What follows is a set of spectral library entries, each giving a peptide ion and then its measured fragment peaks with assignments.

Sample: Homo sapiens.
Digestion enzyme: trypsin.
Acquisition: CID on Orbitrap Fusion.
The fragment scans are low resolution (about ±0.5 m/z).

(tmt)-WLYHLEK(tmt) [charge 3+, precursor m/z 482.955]
215.2	2	?
230.2	6	?
243.2	2	?
251.2	2	?
309.7	5	?
333.7	4	?
376.3	28	y1
377.4	4	y1 isotope
378.3	19	y4++
390.6	2	?
393.4	6	?
401.4	40	?
402.4	4	?
414.7	3	?
415.4	100	b4++
416.4	8	?
423.4	2	?
450.4	2	?
458.0	6	?
458.9	2	?
460.0	2	y5++
460.8	1	?
464.0	2	?
466.3	1	?
467.7	2	?
471.9	28	b5++
473.0	4	?
473.9	4	?
477.0	8	?
487.4	5	y2-H2O
504.4	4	?
505.4	74	y2
506.3	14	y2 isotope
507.3	4	?
522.4	3	?
524.4	1	?
529.4	11	b2
530.4	3	b2 isotope
536.4	16	b6++
537.3	3	?
545.1	3	?
546.0	3	?
569.6	1	?
576.0	3	?
609.4	2	?
617.5	3	?
618.5	65	y3
619.5	16	y3 isotope
620.4	4	?
637.5	2	?
645.2	10	?
646.1	7	?
647.0	4	?
652.5	2	?
664.5	2	a3
666.5	3	?
670.5	2	?
691.4	4	?
692.5	60	b3
693.4	19	b3 isotope
694.4	7	?
755.5	2	y4
829.5	12	b4
830.5	5	b4 isotope
Est. probability: 99%

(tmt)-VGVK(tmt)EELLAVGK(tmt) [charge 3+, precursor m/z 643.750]
230.2	13	?
301.2	2	a1
329.3	4	b1
376.3	7	y1
421.8	5	b4++
433.4	39	y2
434.3	7	y2 isotope
472.4	5	?
485.4	3	b3
486.6	19	b5++
487.2	3	?
532.4	34	y3
533.5	7	y3 isotope
537.0	8	?
551.0	58	b6++
552.0	5	?
591.6	2	?
593.4	7	?
603.4	49	y4
604.4	10	y4 isotope
605.4	3	?
607.6	53	b7++
608.5	11	?
617.3	6	?
618.1	3	?
621.7	3	?
623.7	2	?
628.6	4	?
632.9	4	?
635.1	3	?
637.9	6	?
649.8	3	?
650.6	5	?
664.1	75	b8++
665.0	9	?
686.1	3	?
692.6	3	?
693.4	2	?
699.7	100	b9++
700.8	6	?
716.5	19	y5
717.6	9	y5 isotope
723.0	10	y9++
735.2	4	?
749.2	45	b10++
750.1	10	?
772.6	3	y10++
777.7	11	b11++
801.2	28	y11++
802.3	5	?
829.7	11	y6
830.7	7	y6 isotope
831.5	3	?
850.8	11	?
851.8	6	?
877.8	8	?
878.7	3	?
886.4	61	?
887.3	69	?
888.3	22	?
889.2	5	?
958.7	7	y7
959.7	3	y7 isotope
1100.7	3	b6
Est. probability: 99%

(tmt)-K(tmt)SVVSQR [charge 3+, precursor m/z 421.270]
175.1	6	y1
230.2	8	?
266.1	6	?
280.3	11	?
294.3	7	?
303.3	15	y2
304.4	4	?
322.2	11	?
323.7	7	?
337.9	8	?
357.3	3	?
372.1	5	?
373.3	14	y3-NH3
376.3	5	?
385.7	8	?
387.4	22	b3++
389.1	4	?
389.9	5	?
394.1	3	?
395.1	5	?
397.3	5	?
399.8	9	?
401.1	33	?
403.2	11	?
404.1	7	?
404.9	3	?
405.5	11	?
406.5	16	?
407.3	6	?
409.3	5	?
410.6	8	?
411.5	11	?
412.4	6	?
413.5	3	?
414.4	3	?
415.4	24	prec-H2O+++
416.1	6	?
434.8	3	?
436.8	18	b4++
437.7	3	?
452.4	3	?
455.1	32	?
466.6	6	?
471.3	8	b5-H2O++ or y4-H2O
479.6	6	?
480.3	11	b5++
481.1	3	?
483.2	3	?
489.1	14	y4
490.0	5	y4 isotope
508.8	4	?
516.9	8	?
518.0	5	?
530.4	15	?
531.5	3	?
535.3	10	?
544.4	23	b6++
545.3	3	?
552.2	42	?
553.1	100	?
554.1	51	?
554.9	13	?
567.8	5	?
675.4	5	y6
Est. probability: 99%

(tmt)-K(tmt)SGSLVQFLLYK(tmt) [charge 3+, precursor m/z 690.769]
376.3	24	y1
436.7	12	?
437.4	14	?
466.4	12	?
493.4	15	?
515.8	26	b6++
539.4	60	y2
540.3	16	y2 isotope
580.0	87	b7++
580.9	10	?
634.9	12	?
636.2	11	?
639.8	13	?
652.6	62	y3
653.5	72	b8++
654.5	31	?
655.5	12	?
661.4	13	?
666.7	12	?
669.5	15	?
671.1	24	?
682.8	21	?
709.8	36	b9++
710.6	45	?
711.6	17	?
713.7	23	?
714.5	18	?
720.0	31	?
730.6	14	?
735.5	33	?
748.0	12	?
751.3	11	?
752.6	14	?
753.9	12	?
756.6	14	?
759.7	15	?
760.7	34	?
761.6	30	?
762.5	15	?
765.7	29	y4
766.7	100	b10++
768.3	10	?
769.5	29	?
772.9	11	?
773.6	15	?
781.0	10	?
783.3	11	?
784.9	53	?
786.9	21	?
789.1	63	?
790.1	17	?
794.3	10	?
795.3	13	?
798.5	12	?
803.7	12	?
817.4	22	?
834.1	10	?
848.4	26	b11++
855.7	13	?
858.0	15	?
863.8	15	?
872.5	17	?
912.6	17	y5
963.0	10	?
Est. probability: 99%

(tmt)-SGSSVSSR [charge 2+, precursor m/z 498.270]
158.1	6	?
175.1	13	y1
230.2	12	?
245.2	10	y2-NH3
262.1	4	y2
263.2	5	?
289.2	3	a1
297.2	3	?
314.1	5	?
315.2	3	?
317.2	6	b1
332.2	9	y3-NH3
349.3	5	y3
358.6	3	?
367.7	3	?
374.3	3	b2
459.1	4	?
461.2	6	b3
462.4	3	?
465.3	6	?
466.5	5	?
467.5	8	?
474.3	10	?
475.3	3	?
476.3	3	?
477.2	8	?
477.9	10	?
480.3	20	?
481.2	5	?
483.5	32	?
488.6	5	?
489.5	100	prec-H2O++
490.4	3	?
530.2	5	b4-H2O
532.3	3	?
533.3	3	?
535.3	4	y5
548.3	20	b4
549.2	4	b4 isotope
619.4	10	a5
622.4	3	y6
629.4	7	b5-H2O
646.7	4	?
647.4	38	b5
648.4	14	b5 isotope
679.3	17	y7
680.3	5	y7 isotope
716.3	7	?
734.4	29	b6
735.5	11	b6 isotope
766.4	19	?
767.4	8	?
793.4	5	a7
803.5	13	b7-H2O
804.4	5	b7-H2O isotope
820.3	4	?
821.5	28	b7
822.4	8	b7 isotope
837.5	24	?
838.5	43	?
839.4	62	?
840.5	24	?
841.4	12	?
842.5	4	?
Est. probability: 99%